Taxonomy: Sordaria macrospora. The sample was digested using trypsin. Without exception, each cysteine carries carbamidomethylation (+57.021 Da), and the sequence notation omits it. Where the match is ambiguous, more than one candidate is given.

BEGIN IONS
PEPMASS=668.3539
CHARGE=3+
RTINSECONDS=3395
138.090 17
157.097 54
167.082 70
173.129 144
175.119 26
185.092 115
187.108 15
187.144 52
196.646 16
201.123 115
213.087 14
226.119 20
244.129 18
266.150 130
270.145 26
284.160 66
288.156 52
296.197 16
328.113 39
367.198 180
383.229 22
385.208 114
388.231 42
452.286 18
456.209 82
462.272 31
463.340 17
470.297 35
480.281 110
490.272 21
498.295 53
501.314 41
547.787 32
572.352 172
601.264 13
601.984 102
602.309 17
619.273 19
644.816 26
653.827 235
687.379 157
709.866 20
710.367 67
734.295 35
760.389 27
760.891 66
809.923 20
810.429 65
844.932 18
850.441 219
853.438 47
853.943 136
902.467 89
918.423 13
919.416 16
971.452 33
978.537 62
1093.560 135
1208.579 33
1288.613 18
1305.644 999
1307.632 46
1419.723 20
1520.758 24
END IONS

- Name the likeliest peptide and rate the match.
  VTPSVTIPDDKYDALVNR
Conf.: 99%
Alternative assignments: none

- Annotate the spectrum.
  175.119 = y1 +R; 388.231 = y3 +VN; 501.314 = y4 +L; 572.352 = y5 +A; 687.379 = y6 +D; 850.441 = y7 +Y; 978.537 = y8 +K; 1093.560 = y9 +D; 1305.644 = y11 +PD; 709.866 = y12^2 +I; 760.389 = y13^2 +T; 809.923 = y14^2 +V; 853.438 = y15^2 +S; 201.123 = b2 +VT; 385.208 = b4 +PS; 1288.613 = y11-NH3; 644.816 = y11-NH3^2; 844.932 = y15-NH3^2; 367.198 = b4-H2O; 173.129 = a2; 157.097 = PS-CO internal; 167.082 = PS-H2O internal; 185.092 = PS internal; 187.108 = SV internal; 213.087 = PD internal; 244.129 = DK internal; 266.150 = PSV-H2O internal; 270.145 = SVT-H2O internal; 284.160 = PSV internal; 288.156 = SVT internal; 328.113 = PDD internal; 456.209 = PDDK internal; 498.295 = PSVTI internal; 619.273 = PDDKY internal; 734.295 = PDDKYD internal

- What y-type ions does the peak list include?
  y1, y3, y4, y5, y6, y7, y8, y9, y11, y12, y13, y14 and y15.

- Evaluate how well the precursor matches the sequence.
  Compared with the calculated m/z (668.3530), the error amounts to +1.4 ppm.

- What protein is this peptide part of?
  Malate dehydrogenase (SMACR_07106, A0A8S8ZPP0), residues 191 to 208.

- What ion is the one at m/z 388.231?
  mz=388.231; ion=y3; description=the last 3 residues (VNR), charge 1+